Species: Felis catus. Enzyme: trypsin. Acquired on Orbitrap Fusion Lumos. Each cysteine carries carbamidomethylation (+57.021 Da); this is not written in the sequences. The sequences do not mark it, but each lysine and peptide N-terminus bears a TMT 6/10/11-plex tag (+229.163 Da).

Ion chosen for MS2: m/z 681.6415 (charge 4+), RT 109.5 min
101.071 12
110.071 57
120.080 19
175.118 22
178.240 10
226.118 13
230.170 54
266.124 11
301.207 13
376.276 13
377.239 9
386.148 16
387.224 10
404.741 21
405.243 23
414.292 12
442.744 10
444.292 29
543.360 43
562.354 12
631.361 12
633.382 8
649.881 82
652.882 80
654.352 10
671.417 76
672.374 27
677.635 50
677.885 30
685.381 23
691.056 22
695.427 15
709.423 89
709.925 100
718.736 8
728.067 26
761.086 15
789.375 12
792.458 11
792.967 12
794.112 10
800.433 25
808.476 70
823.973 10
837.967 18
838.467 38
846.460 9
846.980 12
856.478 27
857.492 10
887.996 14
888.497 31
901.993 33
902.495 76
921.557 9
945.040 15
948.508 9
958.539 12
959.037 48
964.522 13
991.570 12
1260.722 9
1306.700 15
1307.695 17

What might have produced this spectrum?
1. ALEEAGFKLPCQLHQVVVAR (confidence 99%)

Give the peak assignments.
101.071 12 Q immonium
110.071 57 H immonium
120.080 19 F immonium
175.118 22 y1
178.240 10 ?
226.118 13 ?
230.170 54 tag ion
266.124 11 int HQ
301.207 13 b1
376.276 13 ?
377.239 9 ?
386.148 16 int PCQ
387.224 10 ?
404.741 21 y7 2+
405.243 23 ?
414.292 12 b2
442.744 10 ?
444.292 29 y4
543.360 43 y5
562.354 12 int GFK
631.361 12 ?
633.382 8 ?
649.881 82 ?
652.882 80 b8 2+
654.352 10 ?
671.417 76 y6
672.374 27 b4
677.635 50 ?
677.885 30 ?
685.381 23 ?
691.056 22 ?
695.427 15 ?
709.423 89 b9 2+
709.925 100 b9 2+ 13C
718.736 8 ?
728.067 26 ?
761.086 15 ?
789.375 12 ?
792.458 11 ?
792.967 12 ?
794.112 10 ?
800.433 25 b6
808.476 70 y7
823.973 10 ?
837.967 18 b11 2+
838.467 38 ?
846.460 9 ?
846.980 12 ?
856.478 27 ?
857.492 10 ?
887.996 14 ?
888.497 31 ?
901.993 33 b12 2+
902.495 76 ?
921.557 9 y8
945.040 15 ?
948.508 9 ?
958.539 12 b13 2+
959.037 48 ?
964.522 13 ?
991.570 12 ?
1260.722 9 ?
1306.700 15 y11
1307.695 17 y11 13C

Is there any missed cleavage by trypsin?
Total missed: 1 (after K8).

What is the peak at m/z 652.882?
m/z: 652.882 | Ion: b8 2+ | Description: the first 8 residues (ALEEAGFK), charge 2+

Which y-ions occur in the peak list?
y1, y4, y5, y6, y7, y8 and y11.